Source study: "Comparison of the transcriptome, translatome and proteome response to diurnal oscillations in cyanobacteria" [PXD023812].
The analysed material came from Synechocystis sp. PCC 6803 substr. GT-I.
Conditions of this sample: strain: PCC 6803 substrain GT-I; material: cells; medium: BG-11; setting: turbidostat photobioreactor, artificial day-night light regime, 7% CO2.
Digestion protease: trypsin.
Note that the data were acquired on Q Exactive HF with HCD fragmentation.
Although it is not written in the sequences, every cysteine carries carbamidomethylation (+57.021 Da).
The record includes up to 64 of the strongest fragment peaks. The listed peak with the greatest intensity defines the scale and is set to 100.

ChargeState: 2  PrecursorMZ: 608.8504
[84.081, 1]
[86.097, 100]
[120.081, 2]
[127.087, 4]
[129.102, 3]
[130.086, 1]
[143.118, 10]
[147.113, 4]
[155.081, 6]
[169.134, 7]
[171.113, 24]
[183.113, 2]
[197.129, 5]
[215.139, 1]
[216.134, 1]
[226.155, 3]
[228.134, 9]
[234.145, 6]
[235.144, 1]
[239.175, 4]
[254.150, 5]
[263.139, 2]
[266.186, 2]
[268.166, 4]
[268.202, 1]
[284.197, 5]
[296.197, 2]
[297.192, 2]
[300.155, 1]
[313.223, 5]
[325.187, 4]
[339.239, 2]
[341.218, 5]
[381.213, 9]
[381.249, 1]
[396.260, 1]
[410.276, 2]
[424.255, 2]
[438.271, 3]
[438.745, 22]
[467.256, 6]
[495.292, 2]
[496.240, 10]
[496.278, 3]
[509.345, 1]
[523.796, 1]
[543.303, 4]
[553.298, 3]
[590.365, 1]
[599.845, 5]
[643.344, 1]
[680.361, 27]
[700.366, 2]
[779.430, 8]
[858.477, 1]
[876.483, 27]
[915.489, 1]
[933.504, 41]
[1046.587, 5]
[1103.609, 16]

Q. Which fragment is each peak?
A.
| m/z | ion |
|---|---|
| 147.113 | y1 |
| 234.145 | y2 |
| 381.213 | y3 |
| 496.240 | y4 |
| 680.361 | y6 |
| 779.430 | y7 |
| 876.483 | y8 |
| 438.745 | y8^2 |
| 933.504 | y9 |
| 467.256 | y9^2 |
| 1046.587 | y10 |
| 523.796 | y10^2 |
| 1103.609 | y11 |
| 171.113 | b2 |
| 284.197 | b3 |
| 341.218 | b4 |
| 438.271 | b5 |
| 129.102 | y1-18 |
| 130.086 | y1-17 |
| 216.134 | y2-18 |
| 858.477 | y8-18 |
| 915.489 | y9-18 |
| 543.303 | y11-18^2 |
| 266.186 | b3-18 |
| 590.365 | b7-18 |
| 143.118 | a2 |
| 313.223 | a4 |
| 410.276 | a5 |
| 599.845 | parent-18^2 |
| 127.087 | int GP-28 |
| 155.081 | int GP |
| 169.134 | int PV-28 |
| 197.129 | int PV |
| 228.134 | int GLG |
| 254.150 | int GPV |
| 268.166 | int LGP |
| 300.155 | int ALD |
| 325.187 | int GLGP |
| 381.249 | int PVAL |
| 496.278 | int PVALD |
| 643.344 | int PVALDF |
| 84.081 | imm(K-17) |
| 86.097 | imm(L/I) |
| 120.081 | imm(F) |

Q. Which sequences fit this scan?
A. IGLGPVALDFSK
Confidence: almost certain